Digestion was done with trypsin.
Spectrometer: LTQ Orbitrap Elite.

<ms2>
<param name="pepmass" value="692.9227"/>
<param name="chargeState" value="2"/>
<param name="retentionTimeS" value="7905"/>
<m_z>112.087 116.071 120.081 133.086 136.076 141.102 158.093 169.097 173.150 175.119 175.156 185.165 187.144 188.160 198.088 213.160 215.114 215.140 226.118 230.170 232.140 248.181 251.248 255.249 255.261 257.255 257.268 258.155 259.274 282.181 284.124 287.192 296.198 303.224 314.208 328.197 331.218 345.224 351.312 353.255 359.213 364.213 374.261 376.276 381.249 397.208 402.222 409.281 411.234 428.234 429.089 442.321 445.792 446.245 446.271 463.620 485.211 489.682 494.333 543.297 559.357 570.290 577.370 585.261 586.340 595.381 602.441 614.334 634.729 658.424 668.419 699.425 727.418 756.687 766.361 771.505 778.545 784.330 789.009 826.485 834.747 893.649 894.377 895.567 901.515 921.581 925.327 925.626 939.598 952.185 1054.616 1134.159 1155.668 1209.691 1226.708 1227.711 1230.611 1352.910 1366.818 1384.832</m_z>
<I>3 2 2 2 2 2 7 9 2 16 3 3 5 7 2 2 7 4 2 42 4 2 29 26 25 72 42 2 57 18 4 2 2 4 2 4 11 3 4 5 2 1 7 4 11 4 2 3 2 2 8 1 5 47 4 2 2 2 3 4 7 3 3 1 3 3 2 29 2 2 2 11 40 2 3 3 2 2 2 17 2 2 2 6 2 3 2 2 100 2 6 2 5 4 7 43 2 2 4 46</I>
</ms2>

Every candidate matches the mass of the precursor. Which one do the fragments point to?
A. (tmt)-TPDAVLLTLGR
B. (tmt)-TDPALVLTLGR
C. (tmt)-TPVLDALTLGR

B

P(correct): 99%
Peak labels:
175.119 y1
232.140 y2
345.224 y3
446.271 y4
559.357 y5
658.424 y6
771.505 y7
939.598 y9
1054.616 y10
331.218 b1
446.245 b2
543.297 b3
614.334 b4
727.418 b5
826.485 b6
158.093 y1-NH3
215.114 y2-NH3
328.197 y3-NH3
921.581 y9-H2O
428.234 b2-H2O
303.224 a1
586.340 a4
699.425 a5
1384.832 precursor
282.181 int PAL
284.124 int DPA
296.198 int VLT-H2O
314.208 int VLT
381.249 int PALV
397.208 int DPAL
494.333 int PALVL
595.381 int PALVLT
112.087 immonium R-NH3
230.170 whole tag